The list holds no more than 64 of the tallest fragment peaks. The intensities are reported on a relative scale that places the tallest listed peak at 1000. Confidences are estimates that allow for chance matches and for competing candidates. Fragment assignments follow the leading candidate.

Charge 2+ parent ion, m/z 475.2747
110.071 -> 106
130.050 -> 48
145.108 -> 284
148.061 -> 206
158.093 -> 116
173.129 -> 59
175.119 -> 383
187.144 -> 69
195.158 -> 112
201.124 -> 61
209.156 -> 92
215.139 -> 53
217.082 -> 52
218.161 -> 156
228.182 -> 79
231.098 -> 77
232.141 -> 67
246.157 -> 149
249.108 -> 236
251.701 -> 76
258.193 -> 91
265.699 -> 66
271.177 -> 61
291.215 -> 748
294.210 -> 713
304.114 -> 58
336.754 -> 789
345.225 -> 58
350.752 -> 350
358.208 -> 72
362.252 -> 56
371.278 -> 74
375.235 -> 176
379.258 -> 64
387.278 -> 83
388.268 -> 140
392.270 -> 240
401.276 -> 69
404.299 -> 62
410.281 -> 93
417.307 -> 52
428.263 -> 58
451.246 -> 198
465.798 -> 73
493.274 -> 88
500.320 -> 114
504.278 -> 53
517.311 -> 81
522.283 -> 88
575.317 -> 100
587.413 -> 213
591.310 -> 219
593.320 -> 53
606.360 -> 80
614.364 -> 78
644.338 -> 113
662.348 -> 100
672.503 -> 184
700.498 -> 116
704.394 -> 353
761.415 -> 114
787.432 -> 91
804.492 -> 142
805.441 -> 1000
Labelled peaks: 145.108 -> cleaved tag | 158.093 -> y1-NH3 | 175.119 -> y1 | 218.161 -> a1 | 246.157 -> b1 | 271.177 -> y2-NH3 | 304.114 -> int SES | 358.208 -> y3-NH3 | 375.235 -> y3 | 428.263 -> b3-H2O | 504.278 -> y4 | 575.317 -> b4 | 591.310 -> y5 | 644.338 -> b5-H2O | 662.348 -> b5 | 704.394 -> y6
Peptide matches:
* [+144.1021]-TLSESLR - 99%
PTMs: an iTRAQ 4-plex tag on the N-terminus
Elemental formula: C37[13C]3H72N11[15N]O14
Intensity explained: 24%
Bond coverage: 6 of 6
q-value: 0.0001
Source protein: Armadillo-like helical domain containing 2 (Armh2, A0A286YCZ6)
Precursor neutral mass: 948.535 Da

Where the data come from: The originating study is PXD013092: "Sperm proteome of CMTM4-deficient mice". Taxonomy: Mus musculus. Conditions of this sample: material: sperm; itraq mix: Cmtm4 knockout and wild type. Digestion of the proteins employed trypsin. The mass spectrometer was Q Exactive.